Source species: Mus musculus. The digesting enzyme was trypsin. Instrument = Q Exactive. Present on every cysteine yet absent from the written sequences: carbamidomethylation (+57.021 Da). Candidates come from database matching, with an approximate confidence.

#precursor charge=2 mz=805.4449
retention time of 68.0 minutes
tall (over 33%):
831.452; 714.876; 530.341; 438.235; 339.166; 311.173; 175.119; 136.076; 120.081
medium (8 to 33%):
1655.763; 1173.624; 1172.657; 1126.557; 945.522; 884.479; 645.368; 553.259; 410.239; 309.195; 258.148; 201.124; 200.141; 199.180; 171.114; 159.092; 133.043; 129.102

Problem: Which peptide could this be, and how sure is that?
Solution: [Gln->pyro-Glu]-QGGLVDLLWDGGLKR
Match probability: 99%

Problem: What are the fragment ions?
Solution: 159.092: W immonium, 171.114: internal-GL, 175.119: y1, 311.173: a4, 339.166: b4, 410.239: a5, 438.235: b5, 530.341: y5, 553.259: b6, 645.368: y6, 831.452: y7

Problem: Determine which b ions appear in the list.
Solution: b4, b5 and b6.

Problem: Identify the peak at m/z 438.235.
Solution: The signal at m/z 438.235 corresponds to b5, namely the first 5 residues (QGGLV), charge 1+.

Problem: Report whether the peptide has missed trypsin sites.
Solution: 1 missed, following K14.